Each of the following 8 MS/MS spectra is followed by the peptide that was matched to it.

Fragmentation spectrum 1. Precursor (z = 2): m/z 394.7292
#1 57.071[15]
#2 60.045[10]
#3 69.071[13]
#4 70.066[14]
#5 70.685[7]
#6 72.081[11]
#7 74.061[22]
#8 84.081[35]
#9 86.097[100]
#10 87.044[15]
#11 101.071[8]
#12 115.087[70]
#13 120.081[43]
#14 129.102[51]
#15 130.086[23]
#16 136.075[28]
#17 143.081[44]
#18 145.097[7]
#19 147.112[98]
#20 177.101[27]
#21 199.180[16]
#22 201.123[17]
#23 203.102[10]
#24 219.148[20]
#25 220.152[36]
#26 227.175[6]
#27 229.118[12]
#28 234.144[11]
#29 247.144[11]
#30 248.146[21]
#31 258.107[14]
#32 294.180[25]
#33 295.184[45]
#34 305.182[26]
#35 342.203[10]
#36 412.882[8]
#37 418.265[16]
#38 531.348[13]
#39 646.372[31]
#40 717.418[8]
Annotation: 147.112 y1, 234.144 y2, 305.182 y3, 418.265 y4, 531.348 y5, 646.372 y6, 717.418 y7, 143.081 b2, 258.107 b3, 129.102 y1-H2O, 130.086 y1-NH3, 201.123 y4-NH3++, 115.087 a2, 199.180 int. IL-CO, 227.175 int. IL, 229.118 int. DI, 342.203 int. DIL, 60.045 imm. S, 84.081 imm. K-NH3, 86.097 imm. L/I
Top hit: AADILASK (prob. 99%)
Calculated mass: 787.4440 Da
Precursor error: -0.2 ppm
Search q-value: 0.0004
Neutral mass: 787.444 Da

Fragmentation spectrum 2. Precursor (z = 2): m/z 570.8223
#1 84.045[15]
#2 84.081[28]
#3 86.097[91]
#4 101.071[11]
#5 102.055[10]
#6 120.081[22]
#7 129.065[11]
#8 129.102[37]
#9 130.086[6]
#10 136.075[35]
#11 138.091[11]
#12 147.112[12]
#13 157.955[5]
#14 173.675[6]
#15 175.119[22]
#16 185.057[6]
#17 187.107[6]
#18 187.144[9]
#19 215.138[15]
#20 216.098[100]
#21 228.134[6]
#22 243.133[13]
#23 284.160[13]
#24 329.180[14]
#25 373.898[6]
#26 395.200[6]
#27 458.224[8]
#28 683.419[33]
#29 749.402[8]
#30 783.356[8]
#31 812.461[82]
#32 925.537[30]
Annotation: 175.119 y1, 683.419 y6, 812.461 y7, 925.537 y8, 216.098 b2, 329.180 b3, 458.224 b4, 215.138 int. IE-CO, 228.134 int. NI, 243.133 int. IE, 84.045 imm. E-H2O, 86.097 imm. L/I, 101.071 imm. Q, 102.055 imm. E
Top hit: TNIELPAVQR (prob. 90%)
Calculated mass: 1139.6299 Da
Precursor error: +0.2 ppm
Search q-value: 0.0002
Neutral mass: 1139.630 Da

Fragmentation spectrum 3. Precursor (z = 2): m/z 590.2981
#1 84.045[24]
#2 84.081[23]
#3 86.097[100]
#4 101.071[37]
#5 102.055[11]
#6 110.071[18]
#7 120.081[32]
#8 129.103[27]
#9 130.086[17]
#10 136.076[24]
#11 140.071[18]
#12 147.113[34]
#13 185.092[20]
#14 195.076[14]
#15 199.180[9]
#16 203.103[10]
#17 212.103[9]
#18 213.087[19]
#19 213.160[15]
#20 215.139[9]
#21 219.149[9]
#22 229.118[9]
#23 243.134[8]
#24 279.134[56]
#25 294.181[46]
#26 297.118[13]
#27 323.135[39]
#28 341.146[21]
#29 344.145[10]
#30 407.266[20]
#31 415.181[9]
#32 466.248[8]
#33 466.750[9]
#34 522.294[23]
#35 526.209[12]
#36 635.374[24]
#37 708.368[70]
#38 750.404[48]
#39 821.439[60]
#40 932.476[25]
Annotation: 147.113 y1, 294.181 y2, 407.266 y3, 522.294 y4, 635.374 y5, 750.404 y6, 821.439 y7, 129.103 y1-H2O, 130.086 y1-NH3, 932.476 y8-NH3, 466.248 y8-H2O++, 213.087 b2-H2O, 341.146 b3-H2O, 102.055 a1, 203.103 a2, 229.118 int. DL, 344.145 int. DLD, 415.181 int. ADLD, 84.045 imm. E-H2O, 84.081 imm. K-NH3, 86.097 imm. L/I, 101.071 imm. Q, 120.081 imm. F
Top hit: ETQADLDLFK (prob. 99%)
Calculated mass: 1178.5819 Da
Precursor error: -0.2 ppm
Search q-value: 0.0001
Neutral mass: 1178.582 Da

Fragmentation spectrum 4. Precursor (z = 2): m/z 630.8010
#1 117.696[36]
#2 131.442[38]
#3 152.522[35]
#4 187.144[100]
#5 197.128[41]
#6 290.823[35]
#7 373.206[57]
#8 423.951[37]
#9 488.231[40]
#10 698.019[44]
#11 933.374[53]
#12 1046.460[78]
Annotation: 373.206 y3, 488.231 y4, 933.374 y8, 1046.460 y9, 197.128 b2-H2O, 187.144 a2
Top hit: ITIDESNDPEK (prob. 90%)
Calculated mass: 1259.5881 Da
Precursor error: -0.5 ppm
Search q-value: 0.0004
Neutral mass: 1259.587 Da

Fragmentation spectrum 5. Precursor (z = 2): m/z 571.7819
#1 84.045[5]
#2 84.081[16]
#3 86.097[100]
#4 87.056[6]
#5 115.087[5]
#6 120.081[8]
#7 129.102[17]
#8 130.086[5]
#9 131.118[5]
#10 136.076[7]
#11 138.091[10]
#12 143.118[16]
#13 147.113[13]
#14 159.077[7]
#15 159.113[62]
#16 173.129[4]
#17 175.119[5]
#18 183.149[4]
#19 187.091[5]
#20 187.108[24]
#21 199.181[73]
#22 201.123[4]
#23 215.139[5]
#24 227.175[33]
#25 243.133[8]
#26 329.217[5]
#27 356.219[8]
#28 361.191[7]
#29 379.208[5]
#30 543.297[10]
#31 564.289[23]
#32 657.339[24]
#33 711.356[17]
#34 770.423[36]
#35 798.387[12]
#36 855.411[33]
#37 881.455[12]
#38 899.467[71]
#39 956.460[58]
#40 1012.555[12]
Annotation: 175.119 y1, 379.208 y3, 564.289 y5, 711.356 y6, 798.387 y7, 855.411 y8, 956.460 y9, 187.108 b2, 159.113 a2, 84.045 imm. Q-NH3, 120.081 imm. F
Top hit: SVTGSFGQGFR (prob. 99%)
Calculated mass: 1141.5516 Da
Precursor error: -2.1 ppm
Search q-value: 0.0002
Neutral mass: 1141.549 Da

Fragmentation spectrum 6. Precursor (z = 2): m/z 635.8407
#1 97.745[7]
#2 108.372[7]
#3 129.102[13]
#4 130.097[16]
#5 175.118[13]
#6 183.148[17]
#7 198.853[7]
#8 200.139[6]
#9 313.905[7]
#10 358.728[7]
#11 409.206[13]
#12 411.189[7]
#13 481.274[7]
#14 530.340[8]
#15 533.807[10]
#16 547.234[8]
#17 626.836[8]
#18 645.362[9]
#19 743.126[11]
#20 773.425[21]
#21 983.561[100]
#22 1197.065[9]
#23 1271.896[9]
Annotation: 175.118 y1, 530.340 y4, 645.362 y5, 773.425 y6, 983.561 y8, 533.807 y9-H2O++, 626.836 parent-H2O++
Top hit: EGTPIQDLNKR (prob. 99%)
Calculated mass: 1269.6677 Da
Precursor error: -0.7 ppm
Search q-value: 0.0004
Neutral mass: 1269.667 Da

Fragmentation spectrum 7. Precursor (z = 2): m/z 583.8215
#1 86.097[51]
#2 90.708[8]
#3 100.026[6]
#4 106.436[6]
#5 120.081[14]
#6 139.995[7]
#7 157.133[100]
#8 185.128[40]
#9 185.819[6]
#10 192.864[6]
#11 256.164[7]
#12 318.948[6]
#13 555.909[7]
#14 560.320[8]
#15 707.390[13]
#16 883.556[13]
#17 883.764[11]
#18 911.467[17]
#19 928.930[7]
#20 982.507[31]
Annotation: 560.320 y4, 707.390 y5, 911.467 y7, 982.507 y8, 185.128 b2, 256.164 b3, 157.133 a2, 86.097 imm. L/I, 120.081 imm. F
Top hit: ALAGFFNWLK (prob. 90%)
Calculated mass: 1165.6284 Da
Precursor error: +0.0 ppm
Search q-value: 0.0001
Neutral mass: 1165.628 Da

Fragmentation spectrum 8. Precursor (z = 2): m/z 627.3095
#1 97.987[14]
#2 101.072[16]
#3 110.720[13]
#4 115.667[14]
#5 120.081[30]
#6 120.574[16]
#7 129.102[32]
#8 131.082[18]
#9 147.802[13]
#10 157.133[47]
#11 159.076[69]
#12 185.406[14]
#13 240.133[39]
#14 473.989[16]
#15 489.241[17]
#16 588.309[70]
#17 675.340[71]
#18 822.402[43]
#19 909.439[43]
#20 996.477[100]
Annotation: 588.309 y6, 675.340 y7, 822.402 y8, 909.439 y9, 996.477 y10, 159.076 b2, 240.133 b3-H2O, 131.082 a2, 120.081 imm. F
Top hit: GTVSSFSPATGSR (prob. 99%)
Calculated mass: 1252.6048 Da
Precursor error: -0.3 ppm
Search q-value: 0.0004
Neutral mass: 1252.604 Da

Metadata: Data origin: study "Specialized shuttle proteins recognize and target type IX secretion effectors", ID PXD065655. The sample comes from Flavobacterium johnsoniae. The study asks which PorP/SprF-like shuttle proteins recognize Type B C-terminal domains (CTDs) of type IX secretion substrates in Flavobacterium johnsoniae. Strains producing sfGFP fused to various CTDs, or periplasmic sfGFP as a control, were cross-linked and anti-GFP pull-downs were analysed by label-free quantitative proteomics, with three biological replicates each injected three times. Cells cross-linked with DSSO, lysed in DDM, anti-GFP agarose pull-down, short SDS-PAGE stacking, in-gel trypsin digest; nanoLC C18 50 cm, Q Exactive Plus, data-dependent top-10 HCD, label-free quantification. Cleavage enzyme: trypsin. MS/MS acquired on Q Exactive Plus. Fragment m/z values are singly charged equivalents where a charge could be assigned, and as recorded otherwise.